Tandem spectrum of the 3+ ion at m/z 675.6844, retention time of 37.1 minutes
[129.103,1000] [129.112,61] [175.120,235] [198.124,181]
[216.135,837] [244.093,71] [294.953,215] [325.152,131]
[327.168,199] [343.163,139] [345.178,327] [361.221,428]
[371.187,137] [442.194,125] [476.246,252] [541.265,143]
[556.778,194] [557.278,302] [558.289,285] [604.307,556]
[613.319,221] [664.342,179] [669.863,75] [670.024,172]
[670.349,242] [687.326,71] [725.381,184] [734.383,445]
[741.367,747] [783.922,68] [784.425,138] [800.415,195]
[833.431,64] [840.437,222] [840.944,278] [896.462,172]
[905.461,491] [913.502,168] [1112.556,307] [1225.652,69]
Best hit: SKENVELLGSQVHQDSVR
Conf.: almost certain, 99%
Molecular formula: C84H141N27O31
Precursor error: +1.3 ppm
Share of listed intensity explained: 74%
Protein match: Transmembrane protein 44 (TMEM44, Q2T9K0)
Protein's organism: Homo sapiens
Observed mass: 2024.031 Da
Order not fixed by the main ion series: S1-K2, G9-Q11, S16-V17
Peak identities: y1 at 175.120 | b2-H2O at 198.124 | b2 at 216.135 | int. EN at 244.093 | int. ENV-H2O at 325.152 | b3-H2O at 327.168 | int. ENV at 343.163 | b3 at 345.178 | y3 at 361.221 | y6^2 at 371.187 | b4-NH3 at 442.194 | y4 at 476.246 | b5-NH3 at 541.265 | y10^2 at 556.778 | b5 at 558.289 | y5 at 604.307 | y11^2 at 613.319 | y12^2 at 669.863 | y13-H2O^2 at 725.381 | y13^2 at 734.383 | y6 at 741.367 | y14^2 at 783.922 | b7 at 800.415 | y7 at 840.437 | y15^2 at 840.944 | y16^2 at 905.461 | b8 at 913.502 | y10 at 1112.556

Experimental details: The biological material was derived from Homo sapiens. These are HCD spectra.